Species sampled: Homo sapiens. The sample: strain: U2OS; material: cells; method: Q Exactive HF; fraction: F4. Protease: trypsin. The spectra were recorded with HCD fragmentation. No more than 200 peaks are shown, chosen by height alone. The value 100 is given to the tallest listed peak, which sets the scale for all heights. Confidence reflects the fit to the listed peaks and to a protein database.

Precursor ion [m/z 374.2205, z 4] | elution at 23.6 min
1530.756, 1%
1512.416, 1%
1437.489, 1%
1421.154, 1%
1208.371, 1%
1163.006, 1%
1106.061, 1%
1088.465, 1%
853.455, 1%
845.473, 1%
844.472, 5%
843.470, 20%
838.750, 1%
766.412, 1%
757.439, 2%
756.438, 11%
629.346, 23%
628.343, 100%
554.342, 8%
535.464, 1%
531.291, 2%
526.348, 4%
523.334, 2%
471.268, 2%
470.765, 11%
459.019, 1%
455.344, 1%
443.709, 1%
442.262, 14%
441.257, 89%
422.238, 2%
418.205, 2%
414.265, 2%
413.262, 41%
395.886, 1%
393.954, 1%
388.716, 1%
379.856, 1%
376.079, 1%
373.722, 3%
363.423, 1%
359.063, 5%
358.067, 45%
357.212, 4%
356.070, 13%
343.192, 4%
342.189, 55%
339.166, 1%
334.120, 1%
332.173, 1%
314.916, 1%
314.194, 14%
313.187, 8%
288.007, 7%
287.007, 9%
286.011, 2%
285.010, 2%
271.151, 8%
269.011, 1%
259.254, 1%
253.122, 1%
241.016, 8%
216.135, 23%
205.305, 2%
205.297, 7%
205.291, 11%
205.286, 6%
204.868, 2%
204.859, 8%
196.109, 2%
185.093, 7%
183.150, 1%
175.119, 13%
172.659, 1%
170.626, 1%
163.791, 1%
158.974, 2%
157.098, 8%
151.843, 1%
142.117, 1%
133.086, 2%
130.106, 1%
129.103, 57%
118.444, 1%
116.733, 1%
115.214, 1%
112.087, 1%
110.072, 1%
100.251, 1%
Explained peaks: 175.12 is y1 +R, 418.21 is y3 +QD, 531.29 is y4 +L, 628.34 is y5 +P, 756.44 is y6 +K, 843.47 is y7 +S, 422.24 is y7++, 470.77 is y8++ +P, 271.15 is b2 +RN, 342.19 is b3 +A, 441.26 is b4 +V, 554.34 is b5 +L, 314.19 is a3, 413.26 is a4, 526.35 is a5, 157.10 is PS-CO internal, 185.09 is PS internal, 216.14 is SK internal, 313.19 is PSK internal, 112.09 is imm. R-NH3, 343.19 is b3 13C, 414.27 is a4 13C, 442.26 is b4 13C, 471.27 is y8++ 13C, 629.35 is y5 13C, 757.44 is y6 13C, 844.47 is y7 13C, 845.47 is y7 13C2
Leading candidate: RNAVLPSKPLQDR (0.99)
Theoretical neutral mass: 1492.8474 Da; Mass error: +3.7 ppm; Protein: Zinc finger and BTB domain-containing protein 21 (ZBTB21, Q9ULJ3); Residues: 237-249